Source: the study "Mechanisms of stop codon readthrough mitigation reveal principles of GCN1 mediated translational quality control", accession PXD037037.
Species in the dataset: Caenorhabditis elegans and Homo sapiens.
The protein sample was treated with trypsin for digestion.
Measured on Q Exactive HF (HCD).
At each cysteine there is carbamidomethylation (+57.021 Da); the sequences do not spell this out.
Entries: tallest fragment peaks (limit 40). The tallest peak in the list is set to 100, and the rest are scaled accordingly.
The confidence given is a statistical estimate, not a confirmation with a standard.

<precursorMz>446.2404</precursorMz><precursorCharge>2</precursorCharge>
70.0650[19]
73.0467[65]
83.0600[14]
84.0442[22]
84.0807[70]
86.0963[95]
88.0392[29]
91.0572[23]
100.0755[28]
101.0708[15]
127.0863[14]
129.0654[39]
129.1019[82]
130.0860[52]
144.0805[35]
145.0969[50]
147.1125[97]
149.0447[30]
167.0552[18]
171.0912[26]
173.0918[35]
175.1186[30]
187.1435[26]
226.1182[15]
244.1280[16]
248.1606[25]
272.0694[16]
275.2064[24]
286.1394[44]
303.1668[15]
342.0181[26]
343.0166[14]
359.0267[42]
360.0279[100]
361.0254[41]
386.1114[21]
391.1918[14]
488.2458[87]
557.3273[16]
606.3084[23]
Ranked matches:
#1 ATLSEDKK	firm, 98%
Modifications: none
Elemental formula: C37H66N10O15
Matched intensity: 40%
Cleavages seen: 4 of 7
Measured neutral mass: 890.466 Da
Residues whose order the peaks leave open: A1-T2, S4-D6
Matched peaks: 147.1125 is y1, 275.2064 is y2, 606.3084 is y5, 173.0918 is b2, 129.1019 is y1-H2O, 130.0860 is y1-NH3, 145.0969 is a2, 84.0442 is imm E-H2O, 84.0807 is imm K-NH3, 86.0963 is imm L/I, 88.0392 is imm D